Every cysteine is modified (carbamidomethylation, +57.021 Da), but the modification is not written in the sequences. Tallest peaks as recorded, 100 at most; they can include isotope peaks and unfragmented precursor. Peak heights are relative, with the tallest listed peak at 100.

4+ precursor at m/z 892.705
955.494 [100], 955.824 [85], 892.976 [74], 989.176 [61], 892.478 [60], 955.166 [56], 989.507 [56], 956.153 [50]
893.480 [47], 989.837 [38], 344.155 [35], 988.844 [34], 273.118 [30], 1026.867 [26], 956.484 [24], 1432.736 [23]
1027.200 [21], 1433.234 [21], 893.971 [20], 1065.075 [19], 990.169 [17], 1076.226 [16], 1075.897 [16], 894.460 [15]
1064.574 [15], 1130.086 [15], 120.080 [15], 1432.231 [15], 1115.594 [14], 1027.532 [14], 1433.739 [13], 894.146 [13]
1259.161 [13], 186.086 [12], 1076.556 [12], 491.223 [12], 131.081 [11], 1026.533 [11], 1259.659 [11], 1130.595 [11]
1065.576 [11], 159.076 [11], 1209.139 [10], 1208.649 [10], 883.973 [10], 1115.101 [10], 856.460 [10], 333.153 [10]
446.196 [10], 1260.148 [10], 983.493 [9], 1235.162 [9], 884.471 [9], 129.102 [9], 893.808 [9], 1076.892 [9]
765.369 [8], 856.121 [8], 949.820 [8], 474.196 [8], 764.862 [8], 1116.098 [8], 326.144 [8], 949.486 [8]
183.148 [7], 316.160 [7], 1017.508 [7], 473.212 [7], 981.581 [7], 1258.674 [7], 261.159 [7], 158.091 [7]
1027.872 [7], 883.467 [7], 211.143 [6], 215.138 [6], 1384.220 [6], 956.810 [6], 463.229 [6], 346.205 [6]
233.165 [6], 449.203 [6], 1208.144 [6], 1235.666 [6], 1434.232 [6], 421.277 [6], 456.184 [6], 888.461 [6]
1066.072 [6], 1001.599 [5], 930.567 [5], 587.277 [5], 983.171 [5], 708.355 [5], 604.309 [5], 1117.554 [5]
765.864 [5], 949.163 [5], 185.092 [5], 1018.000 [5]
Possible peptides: {"SANAFLTPSYTWTPLKTEVDESQATKEILAQK": "confident, 99%"}
Mods: none
Backbone bonds with an ion: 13 of 31
Neutral mass: 3566.791 Da
Peak labels: 955.49 [y25+++ 13C], 955.82 [y25+++ 13C2], 989.18 [y26+++ 13C], 955.17 [y25+++], 989.51 [y26+++ 13C2], 956.15 [y25+++ 13C3], 989.84 [y26+++ 13C3], 344.16 [b4+], 988.84 [y26+++], 273.12 [b3+], 1026.87 [y27+++ 13C], 1432.74 [y25++ 13C], 1027.20 [y27+++ 13C2], 1433.23 [y25++ 13C2], 1065.08 [y19++ 13C], 1064.57 [y19++], 120.08 [imm. F], 1432.23 [y25++], 1115.59 [y20++ 13C], 1027.53 [y27+++ 13C3], 1433.74 [y25++ 13C3], 186.09 [internal-AN], 491.22 [b5+], 131.08 [a2+], 1026.53 [y27+++], 1065.58 [y19++ 13C2], 159.08 [b2+], 1208.65 [y21++ 13C], 1115.10 [y20++], 333.15 [internal-NAF], 129.10 [y1-H2O+], 474.20 [b5-NH3+], 1116.10 [y20++ 13C2], 326.14 [b4-H2O+], 183.15 [internal-PL-CO], 316.16 [a4+], 473.21 [b5-H2O+], 1258.67 [y22++], 261.16 [internal-FL], 158.09 [internal-AN-CO], 211.14 [internal-PL], 215.14 [internal-LT], 463.23 [a5+], 346.21 [y3+], 233.17 [internal-FL-CO], 449.20 [internal-TPSY], 1208.14 [y21++], 888.46 [precursor-NH3++++], 1066.07 [y19++ 13C3], 1001.60 [y9+], 930.57 [y8+], 587.28 [b6-NH3+], 604.31 [b6+], 185.09 [internal-PS]

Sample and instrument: Source organism: Homo sapiens. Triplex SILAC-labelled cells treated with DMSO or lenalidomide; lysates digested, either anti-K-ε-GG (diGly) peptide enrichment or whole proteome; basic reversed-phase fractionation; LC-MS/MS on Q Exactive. The digest was prepared with trypsin. Fragmentation was done with HCD.